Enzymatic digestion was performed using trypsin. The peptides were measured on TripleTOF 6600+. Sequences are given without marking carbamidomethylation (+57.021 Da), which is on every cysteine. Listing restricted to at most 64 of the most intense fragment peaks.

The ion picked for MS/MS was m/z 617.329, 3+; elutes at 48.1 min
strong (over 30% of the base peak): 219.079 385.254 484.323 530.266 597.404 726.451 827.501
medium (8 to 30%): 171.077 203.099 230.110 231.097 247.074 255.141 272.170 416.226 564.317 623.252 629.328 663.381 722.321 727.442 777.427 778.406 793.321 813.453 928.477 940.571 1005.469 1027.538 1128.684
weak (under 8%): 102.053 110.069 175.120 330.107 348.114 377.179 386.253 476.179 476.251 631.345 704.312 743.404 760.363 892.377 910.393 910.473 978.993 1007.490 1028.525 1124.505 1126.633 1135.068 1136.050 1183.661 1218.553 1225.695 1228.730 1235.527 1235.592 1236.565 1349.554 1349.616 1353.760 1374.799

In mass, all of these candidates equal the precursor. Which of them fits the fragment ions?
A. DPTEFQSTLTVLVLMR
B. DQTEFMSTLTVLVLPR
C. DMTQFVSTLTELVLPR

C - DMTQFVSTLTELVLPR.

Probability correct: 0.99
Annotation: 102.053 = imm E, 175.120 = y1, 219.079 = a2, 231.097 = int TE, 247.074 = b2, 255.141 = y2-NH3, 272.170 = y2, 330.107 = b3-H2O, 377.179 = int TQF, 385.254 = y3, 476.179 = b4, 476.251 = int TQFV, 484.323 = y4, 597.404 = y5, 623.252 = b5, 704.312 = b6-H2O, 722.321 = b6, 726.451 = y6, 827.501 = y7, 892.377 = b8-H2O, 910.393 = b8, 940.571 = y8, 1005.469 = b9-H2O, 1128.684 = y10, 1236.565 = b11-NH3, 1349.616 = b12-NH3, 1374.799 = y12